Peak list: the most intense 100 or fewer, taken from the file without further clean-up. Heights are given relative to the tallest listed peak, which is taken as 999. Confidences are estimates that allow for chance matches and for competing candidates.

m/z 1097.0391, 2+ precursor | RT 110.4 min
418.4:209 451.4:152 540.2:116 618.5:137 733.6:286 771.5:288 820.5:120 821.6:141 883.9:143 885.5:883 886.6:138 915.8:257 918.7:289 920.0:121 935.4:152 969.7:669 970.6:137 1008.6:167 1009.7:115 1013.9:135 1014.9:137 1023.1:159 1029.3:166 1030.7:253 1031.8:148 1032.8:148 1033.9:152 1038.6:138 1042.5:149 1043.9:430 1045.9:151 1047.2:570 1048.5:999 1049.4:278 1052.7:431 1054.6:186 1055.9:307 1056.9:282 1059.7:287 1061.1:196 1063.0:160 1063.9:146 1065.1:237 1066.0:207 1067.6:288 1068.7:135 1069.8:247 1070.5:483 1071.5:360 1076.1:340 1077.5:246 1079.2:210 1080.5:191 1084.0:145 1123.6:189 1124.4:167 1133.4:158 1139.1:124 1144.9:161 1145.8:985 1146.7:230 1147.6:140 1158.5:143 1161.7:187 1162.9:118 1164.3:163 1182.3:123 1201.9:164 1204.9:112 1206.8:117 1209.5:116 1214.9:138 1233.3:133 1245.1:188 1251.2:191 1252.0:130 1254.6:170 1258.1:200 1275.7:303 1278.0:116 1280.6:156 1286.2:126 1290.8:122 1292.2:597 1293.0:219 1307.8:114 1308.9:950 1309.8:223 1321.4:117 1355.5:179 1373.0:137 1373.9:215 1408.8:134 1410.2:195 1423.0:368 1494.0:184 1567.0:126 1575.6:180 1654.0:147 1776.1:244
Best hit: (tmtpro)-LSLDGQNIYNAC(cam)C(triox)TLR
How sure: fairly confident, 85%
Modified residues: a TMTpro tag on the N-terminus, carbamidomethylation on C12 and trioxidation on C13 | Theoretical neutral mass: 2192.0526 Da | Cleavages seen: 10 of 15 | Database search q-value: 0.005 | From protein: Polypyrimidine tract-binding protein 1 (PTBP1, P26599) | Protein's organism: Homo sapiens | Observed mass: 2192.064 Da | Order not fixed by the main ion series: S2-L3, G5-Q6, C13-R16
Assignments: y4 at 540.2; y6 +AC(cam) at 771.5; y7 +N at 885.5; y8 +Y at 1048.5; y9 +I at 1161.7; y10 +N at 1275.7; y15 at 1776.1; b1 +(tmtpro)-L at 418.4; b3 +SL at 618.5; b4 +D at 733.6; b6 +GQ at 918.7; b8 +NI at 1145.8; b9 +Y at 1308.9; b10 +N at 1423.0; b11 +A at 1494.0; b12 +C(cam) at 1654.0; b9-H2O at 1290.8; y7 13C at 886.6; y8 13C at 1049.4; b8 13C at 1146.7; b9 13C at 1309.8

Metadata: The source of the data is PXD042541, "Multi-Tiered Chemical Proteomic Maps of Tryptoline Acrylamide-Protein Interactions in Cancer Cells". Sample origin: Homo sapiens. Conditions of this sample: strain: Ramos; material: cells. The protein sample was treated with trypsin for digestion. Fragmentation by CID. MS2 resolution: low (0.5 m/z tolerance).